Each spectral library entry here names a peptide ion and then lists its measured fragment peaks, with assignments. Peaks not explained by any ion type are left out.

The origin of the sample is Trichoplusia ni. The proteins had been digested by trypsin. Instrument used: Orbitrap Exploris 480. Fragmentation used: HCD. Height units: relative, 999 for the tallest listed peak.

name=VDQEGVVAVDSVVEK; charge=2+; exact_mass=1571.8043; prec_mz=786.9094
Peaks
* 129.103|111 (y1-H2O)
* 147.114|101 (y1)
* 187.109|77 (a2)
* 215.104|169 (b2)
* 244.094|194 (int. DQ)
* 258.110|148 (int. QE)
* 258.147|80 (y2-H2O)
* 276.157|97 (y2)
* 286.141|97 (int. EGV)
* 315.132|83 (int. QEG)
* 343.163|282 (b3)
* 373.139|110 (int. DQE)
* 375.226|212 (y3)
* 385.211|72 (int. EGVV)
* 430.159|114 (int. DQEG)
* 472.206|81 (b4)
* 474.295|64 (y4)
* 501.234|74 (a5)
* 511.217|58 (b5-H2O)
* 512.200|69 (b5-NH3)
* 529.228|185 (b5)
* 561.328|202 (y5)
* 628.291|89 (b6)
* 670.861|113 (y13-H2O 2+)
* 676.355|252 (y6)
* 775.425|282 (y7)
* 846.462|719 (y8)
* 945.531|999 (y9)
* 1044.598|139 (y10)
* 1101.622|548 (y11)
* 1230.664|197 (y12)
$$$$
Confidence: secure, 99%

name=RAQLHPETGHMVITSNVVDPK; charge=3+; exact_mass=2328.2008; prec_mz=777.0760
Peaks
* 129.103|112 (y1-H2O)
* 147.114|111 (y1)
* 226.156|127 (y2-H2O)
* 244.167|999 (y2)
* 359.194|62 (y3)
* 402.201|44 (int. TSNV)
* 416.728|43 (b7 2+)
* 469.292|41 (b4)
* 495.762|77 (b9 2+)
* 564.292|415 (b10 2+)
* 606.351|364 (b5)
* 629.813|239 (b11 2+)
* 679.347|319 (b12 2+)
* 735.889|150 (b13 2+)
* 786.415|35 (b14 2+)
* 804.453|36 (a7)
* 832.450|71 (b7)
* 859.457|110 (y8)
* 862.440|34 (y16 2+)
* 877.945|80 (b16-H2O 2+)
* 886.952|143 (b16 2+)
* 887.452|179 (b16 2+ isotope)
* 936.486|87 (b17 2+)
* 972.543|121 (y9)
* 990.517|147 (b9)
* 1035.029|41 (b19-NH3 2+)
* 1043.534|207 (b19 2+)
* 1071.608|75 (y10)
* 1127.581|37 (b10)
* 1202.648|63 (y11)
$$$$
Confidence: secure, 99%